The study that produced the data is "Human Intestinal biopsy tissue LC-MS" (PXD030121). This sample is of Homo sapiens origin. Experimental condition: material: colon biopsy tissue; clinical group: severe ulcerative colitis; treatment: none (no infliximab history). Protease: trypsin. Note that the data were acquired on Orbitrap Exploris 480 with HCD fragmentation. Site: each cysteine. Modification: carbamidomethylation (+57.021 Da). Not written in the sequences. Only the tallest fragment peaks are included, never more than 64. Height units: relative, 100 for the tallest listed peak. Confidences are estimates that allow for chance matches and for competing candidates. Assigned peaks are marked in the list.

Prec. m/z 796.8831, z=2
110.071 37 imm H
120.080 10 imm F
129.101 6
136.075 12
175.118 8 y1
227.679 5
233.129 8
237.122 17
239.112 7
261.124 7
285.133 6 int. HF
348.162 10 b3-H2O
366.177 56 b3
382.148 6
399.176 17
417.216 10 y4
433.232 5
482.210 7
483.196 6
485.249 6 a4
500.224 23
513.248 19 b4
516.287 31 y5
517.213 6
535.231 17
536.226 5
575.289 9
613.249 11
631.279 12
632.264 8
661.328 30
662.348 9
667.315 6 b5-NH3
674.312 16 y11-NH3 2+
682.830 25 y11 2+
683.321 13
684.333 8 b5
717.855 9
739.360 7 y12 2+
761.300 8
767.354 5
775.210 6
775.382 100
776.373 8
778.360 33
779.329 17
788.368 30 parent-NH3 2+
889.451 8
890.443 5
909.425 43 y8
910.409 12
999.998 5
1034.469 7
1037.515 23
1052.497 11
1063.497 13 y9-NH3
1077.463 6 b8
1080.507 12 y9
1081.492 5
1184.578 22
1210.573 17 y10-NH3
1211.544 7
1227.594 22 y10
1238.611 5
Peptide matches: {"DLHFK[Carbamyl]MFDVGGQR": "90%"}
PTMs: carbamylation on K5 | Chemical formula: C70H105N21O20S | Precursor error: -3.1 ppm | Bonds covered: 8 of 12 | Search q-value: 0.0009 | Observed mass: 1591.752 Da | Order taken from the database: M6-D8, G10-Q12